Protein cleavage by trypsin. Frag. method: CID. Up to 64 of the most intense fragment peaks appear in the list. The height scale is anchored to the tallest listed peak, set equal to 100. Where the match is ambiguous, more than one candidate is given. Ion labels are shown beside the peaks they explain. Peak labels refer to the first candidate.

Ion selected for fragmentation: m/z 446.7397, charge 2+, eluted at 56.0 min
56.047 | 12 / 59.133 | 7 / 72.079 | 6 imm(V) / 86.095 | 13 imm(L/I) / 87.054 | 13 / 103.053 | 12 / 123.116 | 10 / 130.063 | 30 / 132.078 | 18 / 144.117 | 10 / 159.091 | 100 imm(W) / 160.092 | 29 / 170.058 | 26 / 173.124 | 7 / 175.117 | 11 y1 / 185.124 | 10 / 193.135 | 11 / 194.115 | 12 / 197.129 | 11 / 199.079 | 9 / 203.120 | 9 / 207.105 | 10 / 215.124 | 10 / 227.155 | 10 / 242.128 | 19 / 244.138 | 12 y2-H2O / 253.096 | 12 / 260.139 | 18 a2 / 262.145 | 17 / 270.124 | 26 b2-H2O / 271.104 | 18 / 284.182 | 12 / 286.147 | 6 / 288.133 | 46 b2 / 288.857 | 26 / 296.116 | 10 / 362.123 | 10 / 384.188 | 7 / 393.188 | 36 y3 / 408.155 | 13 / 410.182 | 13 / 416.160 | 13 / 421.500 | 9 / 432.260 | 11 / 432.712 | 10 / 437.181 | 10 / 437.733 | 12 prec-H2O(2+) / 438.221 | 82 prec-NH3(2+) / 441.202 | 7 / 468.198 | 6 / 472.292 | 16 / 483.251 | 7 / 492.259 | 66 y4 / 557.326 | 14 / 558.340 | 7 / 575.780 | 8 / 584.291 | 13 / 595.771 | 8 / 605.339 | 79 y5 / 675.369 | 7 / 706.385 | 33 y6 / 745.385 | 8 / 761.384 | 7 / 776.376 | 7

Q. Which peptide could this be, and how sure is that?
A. {"WTIVMSR": "99%"}